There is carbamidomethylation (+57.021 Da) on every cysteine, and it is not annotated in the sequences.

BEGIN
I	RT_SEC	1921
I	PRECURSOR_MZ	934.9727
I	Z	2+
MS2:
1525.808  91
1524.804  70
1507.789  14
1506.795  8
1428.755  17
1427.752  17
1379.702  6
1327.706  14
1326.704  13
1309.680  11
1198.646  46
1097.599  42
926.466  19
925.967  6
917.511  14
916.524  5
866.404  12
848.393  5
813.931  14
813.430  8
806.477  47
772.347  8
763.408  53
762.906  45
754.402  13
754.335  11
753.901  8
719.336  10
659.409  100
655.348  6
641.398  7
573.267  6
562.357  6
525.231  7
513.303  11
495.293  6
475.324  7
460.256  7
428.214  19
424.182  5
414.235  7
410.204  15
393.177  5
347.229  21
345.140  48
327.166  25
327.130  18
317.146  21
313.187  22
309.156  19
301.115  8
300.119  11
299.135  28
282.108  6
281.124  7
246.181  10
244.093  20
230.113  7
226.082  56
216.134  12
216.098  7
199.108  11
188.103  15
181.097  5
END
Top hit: [+42.0106]-SNTPTQTYQFPSKTVK
P(correct): 0.99
Mods: acetylation on the N-terminus | Molecular formula: C83H129N21O28 | Calculated mass: 1867.9316 Da | Error: -0.4 ppm | Share of listed intensity explained: 90% | Bond coverage: 12 of 15 | From protein: NADH-ubiquinone oxidoreductase-like protein (CTHT_0011100, G0S0S8) | Location: 2-17 | Species: Chaetomium thermophilum | Measured neutral mass: 1867.931 Da | Stretches of unproven order: S1-N2, Y8-Q9, V15-K16
Annotation: 659.409 y6; 1525.808 y13 13C; 1524.804 y13; 226.082 b2-H2O; 763.408 y13++ 13C; 345.140 b3; 806.477 y7; 1198.646 y10; 762.906 y13++; 1097.599 y9; 327.166 PTQ internal; 313.187 PSK internal; 317.146 a3; 347.229 y3; 244.093 b2; 428.214 TPTQ internal; 309.156 PTQ-H2O internal; 926.466 precursor-NH3++; 327.130 b3-H2O; 1428.755 y12 13C; 1427.752 y12; 917.511 y8-NH3; 1507.789 y13-NH3; 1327.706 y11 13C; 813.931 y14++ 13C; 754.402 y13-H2O++ 13C; 1326.704 y11; 216.134 SK internal; 513.303 PSKTV internal; 199.108 TP internal; 1309.680 y11-NH3; 754.335 b7-H2O; 246.181 y2; 719.336 PTQTYQ internal; 813.430 y14++; 753.901 y13-H2O++; 772.347 b7; 1506.795 y13-H2O; 216.098 a2; 475.324 y4; 460.256 FPSK internal; 230.113 TQ internal; 414.235 PSKT internal; 525.231 b5-H2O; 641.398 y6-H2O; 562.357 y5; 925.967 precursor-H2O++; 655.348 y11-NH3++; 181.097 TP-H2O internal; 916.524 y8-H2O; 424.182 b4-H2O; 393.177 QTY internal

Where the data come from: Species: Thermochaetoides thermophila. Sample details: material: purified mitochondrial complex I. Digestion enzyme: trypsin. Mass spectrometer: Orbitrap Fusion Lumos. Fragmentation method: HCD.